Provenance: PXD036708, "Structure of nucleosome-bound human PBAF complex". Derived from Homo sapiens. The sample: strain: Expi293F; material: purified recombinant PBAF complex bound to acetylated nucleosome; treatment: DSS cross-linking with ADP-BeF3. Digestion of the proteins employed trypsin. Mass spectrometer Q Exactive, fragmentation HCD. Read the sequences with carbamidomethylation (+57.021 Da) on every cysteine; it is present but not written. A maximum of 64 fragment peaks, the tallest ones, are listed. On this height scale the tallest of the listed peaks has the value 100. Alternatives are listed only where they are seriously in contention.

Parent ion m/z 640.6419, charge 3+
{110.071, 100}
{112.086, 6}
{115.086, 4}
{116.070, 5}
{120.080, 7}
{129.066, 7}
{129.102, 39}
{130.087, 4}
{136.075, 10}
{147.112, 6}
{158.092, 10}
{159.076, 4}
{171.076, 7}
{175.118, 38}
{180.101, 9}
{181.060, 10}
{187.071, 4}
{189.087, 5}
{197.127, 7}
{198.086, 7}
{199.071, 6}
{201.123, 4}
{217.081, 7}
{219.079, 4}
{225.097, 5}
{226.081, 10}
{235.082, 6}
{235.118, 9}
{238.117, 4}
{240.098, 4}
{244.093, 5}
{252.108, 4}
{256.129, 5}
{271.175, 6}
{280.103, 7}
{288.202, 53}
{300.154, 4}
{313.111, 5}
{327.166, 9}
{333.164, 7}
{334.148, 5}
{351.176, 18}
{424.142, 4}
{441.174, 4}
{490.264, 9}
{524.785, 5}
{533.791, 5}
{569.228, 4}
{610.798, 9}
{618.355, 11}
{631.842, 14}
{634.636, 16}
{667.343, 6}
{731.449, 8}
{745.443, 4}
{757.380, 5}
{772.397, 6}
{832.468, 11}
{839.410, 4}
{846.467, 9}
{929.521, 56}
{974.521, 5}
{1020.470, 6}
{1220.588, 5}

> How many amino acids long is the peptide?
Number of residues: 16.

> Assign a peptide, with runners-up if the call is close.
1. QNSEQIDMQDIKSDLR - 0.99

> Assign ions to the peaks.
112.086,R-NH3 immonium
158.092,y1-NH3
175.118,y1
225.097,b2-H2O
226.081,b2-NH3
271.175,y2-NH3
288.202,y2
313.111,b3-NH3
441.174,b4-H2O
490.264,y4
569.228,b5-H2O
610.798,y10 2+
618.355,y5
634.636,prec-H2O 3+
667.343,y11 2+
839.410,y14 2+
846.467,y7
974.521,y8
1220.588,y10